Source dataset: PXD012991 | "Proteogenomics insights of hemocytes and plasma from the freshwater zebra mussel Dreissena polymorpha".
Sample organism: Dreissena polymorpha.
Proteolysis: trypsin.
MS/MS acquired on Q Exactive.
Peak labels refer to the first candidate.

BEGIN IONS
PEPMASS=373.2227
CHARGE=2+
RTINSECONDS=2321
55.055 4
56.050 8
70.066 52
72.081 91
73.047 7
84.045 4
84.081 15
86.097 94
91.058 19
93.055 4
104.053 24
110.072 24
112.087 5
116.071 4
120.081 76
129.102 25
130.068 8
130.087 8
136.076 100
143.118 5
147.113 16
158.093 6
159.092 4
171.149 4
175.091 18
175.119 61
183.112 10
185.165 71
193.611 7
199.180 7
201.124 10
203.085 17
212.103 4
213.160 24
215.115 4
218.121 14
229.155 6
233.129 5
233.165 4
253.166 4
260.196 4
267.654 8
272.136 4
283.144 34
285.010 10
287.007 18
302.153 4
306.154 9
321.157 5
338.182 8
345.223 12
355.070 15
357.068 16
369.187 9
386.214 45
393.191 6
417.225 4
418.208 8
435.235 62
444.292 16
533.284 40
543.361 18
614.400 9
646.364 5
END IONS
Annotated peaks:
immonium V: 72.081
immonium L/I: 86.097
immonium M: 104.053
immonium R-NH3: 112.087
y1-NH3: 158.093
a2: 175.091
y1: 175.119
b2: 203.085
y2-NH3: 215.115
b3: 302.153
y3: 345.223
y4: 444.292
y5: 543.361
y6: 614.400
Proposed peptide: MAVVIGR, probability 98%
PTMs: none | Formula: C32H60N10O8S | Backbone bonds with an ion: 5 of 6